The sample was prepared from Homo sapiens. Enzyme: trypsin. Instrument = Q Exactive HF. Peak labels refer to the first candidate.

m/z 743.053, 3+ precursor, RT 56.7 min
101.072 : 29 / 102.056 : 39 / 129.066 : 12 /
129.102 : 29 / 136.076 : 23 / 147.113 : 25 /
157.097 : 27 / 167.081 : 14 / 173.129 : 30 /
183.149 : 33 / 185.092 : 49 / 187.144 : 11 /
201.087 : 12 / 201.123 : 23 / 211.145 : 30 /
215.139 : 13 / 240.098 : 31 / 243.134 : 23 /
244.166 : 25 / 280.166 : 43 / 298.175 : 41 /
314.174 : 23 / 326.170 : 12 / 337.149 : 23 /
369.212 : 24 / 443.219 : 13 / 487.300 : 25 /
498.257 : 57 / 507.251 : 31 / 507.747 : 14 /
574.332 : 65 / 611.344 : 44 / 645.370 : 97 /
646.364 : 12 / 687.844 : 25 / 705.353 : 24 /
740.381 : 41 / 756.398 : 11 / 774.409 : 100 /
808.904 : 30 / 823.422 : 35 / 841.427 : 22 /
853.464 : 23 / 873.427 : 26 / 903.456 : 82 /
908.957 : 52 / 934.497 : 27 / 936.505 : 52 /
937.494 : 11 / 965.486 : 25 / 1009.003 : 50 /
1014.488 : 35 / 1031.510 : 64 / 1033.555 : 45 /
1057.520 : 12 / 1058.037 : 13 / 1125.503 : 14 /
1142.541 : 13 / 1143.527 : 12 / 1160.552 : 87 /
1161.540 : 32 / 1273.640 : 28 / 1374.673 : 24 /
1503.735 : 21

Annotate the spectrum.
147.11 (y1 +K), 244.17 (y2 +P), 487.30 (y4 +SR), 574.33 (y5 +S), 645.37 (y6 +A), 774.41 (y7 +E), 903.46 (y8 +E), 1031.51 (y9 +Q), 1160.55 (y10 +E), 1273.64 (y11 +I), 1374.67 (y12 +T), 687.84 (y12++), 1503.74 (y13 +E), 808.90 (y14++ +L), 873.43 (y15++ +E), 908.96 (y16++ +A), 965.49 (y17++ +L), 1009.00 (y18++ +S), 1057.52 (y19++ +P), 705.35 (y19+++), 211.15 (b2 +IP), 298.18 (b3 +S), 611.34 (b6 +LAE), 853.46 (b8 +LE), 129.10 (y1-H2O), 756.40 (y7-H2O), 443.22 (y8-H2O++), 1014.49 (y9-NH3), 507.25 (y9-H2O++), 507.75 (y9-NH3++), 1142.54 (y10-H2O), 1143.53 (y10-NH3), 280.17 (b3-H2O), 936.51 (b9-H2O), 183.15 (a2), 157.10 (internal PS-CO), 167.08 (internal PS-H2O), 173.13 (internal SL-CO), 185.09 (internal PS), 187.14 (internal TI-CO), 201.09 (internal AE), 201.12 (internal SL), 215.14 (internal TI), 243.13 (internal EL), 369.21 (internal PSLA), 498.26 (internal PSLAE), 101.07 (immonium Q), 102.06 (immonium E)

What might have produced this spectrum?
IPSLAELETIEQEEASSRPK
Estimated confidence: high